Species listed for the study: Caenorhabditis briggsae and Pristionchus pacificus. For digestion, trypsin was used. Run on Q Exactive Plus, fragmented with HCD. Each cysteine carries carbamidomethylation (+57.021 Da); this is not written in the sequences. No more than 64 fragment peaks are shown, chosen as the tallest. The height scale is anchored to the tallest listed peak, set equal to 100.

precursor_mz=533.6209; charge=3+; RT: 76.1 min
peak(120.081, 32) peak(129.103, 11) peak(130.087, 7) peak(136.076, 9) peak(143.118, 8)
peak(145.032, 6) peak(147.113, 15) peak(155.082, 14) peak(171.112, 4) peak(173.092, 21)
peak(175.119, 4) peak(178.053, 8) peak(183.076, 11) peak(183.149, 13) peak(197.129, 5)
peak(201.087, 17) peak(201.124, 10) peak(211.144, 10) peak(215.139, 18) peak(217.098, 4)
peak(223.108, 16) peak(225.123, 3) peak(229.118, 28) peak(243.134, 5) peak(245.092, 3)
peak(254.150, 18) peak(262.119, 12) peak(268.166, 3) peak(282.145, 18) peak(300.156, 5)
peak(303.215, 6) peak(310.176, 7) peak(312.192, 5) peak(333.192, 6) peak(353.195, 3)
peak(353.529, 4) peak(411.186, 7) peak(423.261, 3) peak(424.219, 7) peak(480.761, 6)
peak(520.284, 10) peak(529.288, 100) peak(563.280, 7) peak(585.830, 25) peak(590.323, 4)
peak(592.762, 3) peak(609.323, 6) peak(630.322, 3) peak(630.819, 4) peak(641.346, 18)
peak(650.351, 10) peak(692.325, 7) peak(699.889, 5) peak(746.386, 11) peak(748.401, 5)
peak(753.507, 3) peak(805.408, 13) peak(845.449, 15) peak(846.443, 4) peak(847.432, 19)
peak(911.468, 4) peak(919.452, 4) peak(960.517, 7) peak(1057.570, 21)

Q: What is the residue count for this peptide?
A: Length: 14 residues.

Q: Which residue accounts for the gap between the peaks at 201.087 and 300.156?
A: The two peaks differ by 99.069; this matches valine (V), residue mass 99.068.

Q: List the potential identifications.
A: EAVELPLTHGELYK
Probability: 0.99

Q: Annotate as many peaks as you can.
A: y9²⁺ = 529.288, int(VE) = 229.118, y10²⁺ = 585.830, y9 = 1057.570, a2 = 173.092, y7 = 847.432, int(LT) = 215.139, b3-H2O = 282.145, y11-H2O²⁺ = 641.346, b2 = 201.087, y1 = 147.113, int(LP-CO) = 183.149, y1-H2O = 129.103, y6 = 746.386, b2-H2O = 183.076, int(LP) = 211.144, int(VE-CO) = 201.124, y11²⁺ = 650.351, y9-H2O²⁺ = 520.284, immonium Y = 136.076, int(AV-CO) = 143.118, y7²⁺ = 424.219, b4-H2O = 411.186, y1-NH3 = 130.087, y2 = 310.176, y8 = 960.517, y5 = 609.323, y8²⁺ = 480.761, int(EL) = 243.134, int(PLT) = 312.192, y12²⁺ = 699.889, b3 = 300.156, int(LT-H2O) = 197.129, int(AV) = 171.112, int(EL-H2O) = 225.123, y3 = 423.261

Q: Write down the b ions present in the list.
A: b2 and b3.

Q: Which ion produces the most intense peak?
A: m/z 529.288 is identified as y9²⁺, representing the last 9 residues (PLTHGELYK), charge 2+.